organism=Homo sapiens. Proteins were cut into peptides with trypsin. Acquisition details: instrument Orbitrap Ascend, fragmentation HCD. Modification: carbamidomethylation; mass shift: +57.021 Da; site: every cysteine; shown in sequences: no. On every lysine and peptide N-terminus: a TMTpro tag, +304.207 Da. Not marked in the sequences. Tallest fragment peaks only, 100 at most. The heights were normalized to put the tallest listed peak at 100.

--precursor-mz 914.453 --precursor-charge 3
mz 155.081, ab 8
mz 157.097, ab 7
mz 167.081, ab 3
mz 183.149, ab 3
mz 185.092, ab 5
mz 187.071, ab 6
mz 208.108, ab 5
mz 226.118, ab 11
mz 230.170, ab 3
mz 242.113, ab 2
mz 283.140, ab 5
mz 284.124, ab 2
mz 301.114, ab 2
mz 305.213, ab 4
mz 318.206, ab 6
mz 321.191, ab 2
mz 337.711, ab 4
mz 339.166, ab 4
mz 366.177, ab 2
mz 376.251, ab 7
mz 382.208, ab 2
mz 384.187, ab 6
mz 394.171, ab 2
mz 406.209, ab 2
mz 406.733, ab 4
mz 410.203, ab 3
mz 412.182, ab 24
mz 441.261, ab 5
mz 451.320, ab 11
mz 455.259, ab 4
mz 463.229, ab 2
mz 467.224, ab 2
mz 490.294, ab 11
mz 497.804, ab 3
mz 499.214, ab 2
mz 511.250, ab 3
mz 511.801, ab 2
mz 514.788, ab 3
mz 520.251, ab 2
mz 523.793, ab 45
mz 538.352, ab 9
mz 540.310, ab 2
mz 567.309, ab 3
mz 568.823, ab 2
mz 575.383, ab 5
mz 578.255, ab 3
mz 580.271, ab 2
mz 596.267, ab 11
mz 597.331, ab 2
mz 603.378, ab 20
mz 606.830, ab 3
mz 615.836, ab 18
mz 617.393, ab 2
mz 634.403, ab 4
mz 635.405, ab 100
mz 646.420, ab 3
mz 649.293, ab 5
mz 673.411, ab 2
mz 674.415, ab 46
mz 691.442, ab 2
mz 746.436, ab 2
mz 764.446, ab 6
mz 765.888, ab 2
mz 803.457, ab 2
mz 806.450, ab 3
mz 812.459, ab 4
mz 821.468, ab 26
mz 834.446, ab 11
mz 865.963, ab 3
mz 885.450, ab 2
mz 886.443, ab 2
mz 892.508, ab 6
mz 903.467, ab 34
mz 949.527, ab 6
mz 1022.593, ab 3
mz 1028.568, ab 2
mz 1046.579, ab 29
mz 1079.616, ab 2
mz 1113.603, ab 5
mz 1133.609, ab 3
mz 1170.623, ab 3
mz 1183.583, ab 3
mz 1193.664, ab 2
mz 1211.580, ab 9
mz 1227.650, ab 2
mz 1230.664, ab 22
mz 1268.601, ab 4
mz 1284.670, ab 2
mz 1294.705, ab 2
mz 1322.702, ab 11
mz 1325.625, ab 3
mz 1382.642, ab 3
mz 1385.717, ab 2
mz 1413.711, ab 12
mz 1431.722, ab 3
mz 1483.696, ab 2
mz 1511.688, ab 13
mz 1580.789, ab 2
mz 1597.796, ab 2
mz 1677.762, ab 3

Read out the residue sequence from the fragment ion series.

The precursor ion at m/z 914.453 carries charge 3+, so its neutral mass is 2740.337 Da.

Reading the y ions from the C-terminus, with water plus a proton (19.018) as the start:
y1 451.320: +432.302 = K(+304.21)
y2 538.352: +87.032 = S
y3 635.405: +97.053 = P
y4 764.446: +129.041 = E
y5 821.468: +57.022 = G
y6 892.508: +71.040 = A
y7 949.527: +57.019 = G
y8 1046.579: +97.052 = P
y9 1133.609: +87.030 = S
y10 1230.664: +97.055 = P
Taking the last y ion from MH+ leaves 1510.68 = an unread stretch

b series, read from the N-terminus, starting from a proton (1.007):
b1 376.251: +375.244 = A with the terminal +304.21
b2 490.294: +114.043 = N
b3 603.378: +113.084 = L/I
b4 674.415: +71.037 = A
b5 834.446: +160.031 = C(+57.02)
b 1211.580: +377.134 = an unread stretch
b 1268.601: +57.021 = G
b 1325.625: +57.024 = G
b 1382.642: +57.017 = G
b 1511.688: +129.046 = E

So far the sequence reads ANLAC[377.134 Da]GGGEPSPGAGEPSK, with masses in place of the unread parts. L is written for L/I.

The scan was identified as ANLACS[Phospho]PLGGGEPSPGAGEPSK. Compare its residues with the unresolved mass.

- S[Phospho]PL: calculated 377.135, observed 377.134
The whole peptide comes to 2740.339 Da, against 2740.337 measured.

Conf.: very strong
Marked peaks:
155.081: internal PG
157.097: internal PS-28
167.081: internal PS-18
185.092: internal PS
187.071: internal GE
226.118: internal PGA
242.113: internal SPG
283.140: internal PGAG
284.124: internal GEP
301.114: internal GGGE
305.213: cleaved tag
318.206: y3^2
339.166: internal PSPG
376.251: b1
382.208: internal PLGGG
410.203: internal PSPGA
412.182: internal PGAGE
451.320: y1
467.224: internal PSPGAG
490.294: b2
511.250: internal PLGGGE
514.788: y8-18^2
523.793: y8^2
538.352: y2
567.309: y9^2
575.383: a3
603.378: b3
606.830: y10-18^2
615.836: y10^2
617.393: y3-18
635.405: y3
646.420: a4
674.415: b4
746.436: y4-18
764.446: y4
765.888: y14^2
803.457: y5-18
806.450: a5
821.468: y5
834.446: b5
892.508: y6
903.467: b6-98
949.527: y7
1028.568: y8-18
1046.579: y8
1113.603: b8-98
1133.609: y9
1170.623: b9-98
1183.583: a8
1211.580: b8
1227.650: b10-98
1230.664: y10
1268.601: b9
1284.670: b11-98
1325.625: b10
1382.642: b11
1413.711: b12-98
1483.696: a12
1511.688: b12
1597.796: b14-98
1677.762: b14-18